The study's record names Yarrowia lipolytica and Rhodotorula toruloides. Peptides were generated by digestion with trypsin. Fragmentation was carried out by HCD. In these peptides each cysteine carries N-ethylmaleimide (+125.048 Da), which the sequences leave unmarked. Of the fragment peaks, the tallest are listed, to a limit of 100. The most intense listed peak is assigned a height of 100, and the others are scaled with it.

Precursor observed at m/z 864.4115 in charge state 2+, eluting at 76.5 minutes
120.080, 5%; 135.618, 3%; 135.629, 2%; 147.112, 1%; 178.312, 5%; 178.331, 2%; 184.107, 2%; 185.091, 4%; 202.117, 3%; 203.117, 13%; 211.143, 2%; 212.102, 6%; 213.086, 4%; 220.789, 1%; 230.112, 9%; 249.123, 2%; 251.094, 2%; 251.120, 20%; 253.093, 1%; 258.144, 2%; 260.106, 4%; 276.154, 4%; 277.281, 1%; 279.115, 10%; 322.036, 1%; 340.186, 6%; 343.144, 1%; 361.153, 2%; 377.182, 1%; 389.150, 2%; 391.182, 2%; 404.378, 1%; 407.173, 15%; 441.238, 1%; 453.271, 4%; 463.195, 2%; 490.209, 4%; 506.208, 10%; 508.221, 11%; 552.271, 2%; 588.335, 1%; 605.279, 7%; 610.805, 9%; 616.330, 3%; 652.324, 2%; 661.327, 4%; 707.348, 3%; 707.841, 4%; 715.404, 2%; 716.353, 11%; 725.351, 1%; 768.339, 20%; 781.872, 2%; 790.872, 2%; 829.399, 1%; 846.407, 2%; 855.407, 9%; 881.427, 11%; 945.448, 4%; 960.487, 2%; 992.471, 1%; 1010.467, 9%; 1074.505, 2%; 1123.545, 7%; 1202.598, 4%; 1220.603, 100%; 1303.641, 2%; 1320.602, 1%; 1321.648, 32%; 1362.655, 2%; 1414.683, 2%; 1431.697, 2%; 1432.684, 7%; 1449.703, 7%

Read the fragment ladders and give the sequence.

The precursor's neutral mass is 1726.808 Da, given m/z 864.4115 and charge 2+.

The y series is read from the C-terminus and starts from water plus a proton (19.018):
y1 147.112: +128.094 = K
y2 276.154: +129.042 = E
y3 391.182: +115.028 = D
y4 506.208: +115.026 = D
y6 768.339: +262.131 = possibly V + Y
y7 881.427: +113.088 = L/I
y8 1010.467: +129.040 = E
y10 1220.603: +210.136 = possibly L/I + P
y11 1321.648: +101.045 = T
y12 1449.703: +128.055 = Q
From: last y ion; to: whole peptide (MH+); difference: 278.11 = possibly F + M

From a start of one proton (1.007), the b ions read from the N-terminal end:
b2 279.115: +278.108 = possibly D + Y, or F + M
b3 407.173: +128.058 = Q
b4 508.221: +101.048 = T
b5 605.279: +97.058 = P
b? 960.487: +355.208 = a gap, left open
b? 1123.545: +163.058 = Y

Given the precursor mass, the b ion at 605.279 and the y ion at 1010.467 break bonds that are 113.08 apart: L/I
Given the precursor mass, the b ion at 1123.545 and the y ion at 506.208 break bonds that are 99.07 apart: V

The steps fix [278.108]QTPLELYVDDEK, where a mass stands for residues that they leave open. Mass does not tell L from I, so L stands for either.

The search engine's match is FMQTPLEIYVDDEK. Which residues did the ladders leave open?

FM accounts for the 278.108 gap (calc. 278.109).
Whole peptide: calculated 1726.812 Da, measured 1726.808.

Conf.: confident
Ions assigned: 1220.60 y10 | 1321.65 y11 | 768.34 y6 | 251.12 a2 | 407.17 b3 | 508.22 b4 | 716.35 y12-H2O++ | 881.43 y7 | 279.12 b2 | 506.21 y4 | 855.41 precursor-H2O++ | 610.81 y10++ | 1010.47 y8 | 230.11 internal QT | 605.28 b5 | 1123.55 b9 | 1432.68 y12-NH3 | 1449.70 y12 | 340.19 internal PLE | 212.10 internal QT-H2O | 120.08 imm. F | 276.15 y2 | 490.21 b4-H2O | 661.33 y11++ | 453.27 internal PLEI | 260.11 internal MQ | 1202.60 y10-H2O | 202.12 internal QT-CO | 616.33 internal PLEIY | 1303.64 y11-H2O | 715.40 internal PLEIYV | 1431.70 y12-H2O | 391.18 y3 | 790.87 y13++ | 361.15 internal MQT | 652.32 y11-H2O++ | 258.14 y2-H2O | 960.49 b8 | 211.14 internal PL | 781.87 y13-H2O++ | 725.35 y12++ | 1320.60 b11-NH3 | 147.11 y1 | 343.14 internal MQT-H2O | 829.40 b7-H2O